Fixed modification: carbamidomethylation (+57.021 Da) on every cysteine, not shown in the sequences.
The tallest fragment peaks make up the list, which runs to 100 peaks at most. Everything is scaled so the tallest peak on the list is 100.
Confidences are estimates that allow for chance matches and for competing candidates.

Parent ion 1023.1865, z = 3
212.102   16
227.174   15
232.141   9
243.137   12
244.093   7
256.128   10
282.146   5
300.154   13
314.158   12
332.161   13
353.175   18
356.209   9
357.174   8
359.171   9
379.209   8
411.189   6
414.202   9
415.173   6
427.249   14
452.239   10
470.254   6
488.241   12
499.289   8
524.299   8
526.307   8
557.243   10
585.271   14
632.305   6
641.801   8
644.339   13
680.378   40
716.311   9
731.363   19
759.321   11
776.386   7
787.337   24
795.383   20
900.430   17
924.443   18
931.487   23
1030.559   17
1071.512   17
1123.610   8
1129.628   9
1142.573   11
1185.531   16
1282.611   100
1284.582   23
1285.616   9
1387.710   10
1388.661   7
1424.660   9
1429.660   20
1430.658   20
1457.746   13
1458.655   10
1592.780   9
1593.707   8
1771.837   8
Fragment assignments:
* 232.141 = y2 +GR
* 379.209 = y3 +F
* 680.378 = y6 +STL
* 924.443 = y8 +ED
* 1071.512 = y9 +F
* 1185.531 = y10 +N
* 1282.611 = y11 +P
* 641.801 = y11^2+
* 1429.660 = y12 +F
* 227.174 = b2 +IL
* 427.249 = b4 +EA
* 256.128 = int(APS)
* 282.146 = int(PSP)
* 300.154 = int(EAV)
* 332.161 = int(PAY)
* 357.174 = int(LQD)
* 359.171 = int(FPN)
* 1430.658 = y12 13C
Best hit: ILEAVGLQDIAPSPAYFPNFEDSTLFGR (90%)
Mods: none | Intensity explained: 42% | Protein match: SURP and G-patch domain-containing protein 2 (Sugp2, Q8CH09) | Measured neutral mass: 3066.538 Da

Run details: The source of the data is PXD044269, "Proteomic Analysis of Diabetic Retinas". In terms of species, the sample is from Mus musculus. Experimental condition: strain: C57BL/6J; material: retina; extract: global proteome (no glycan enrichment). Digestion enzyme: trypsin. These are HCD spectra acquired on LTQ Orbitrap Velos.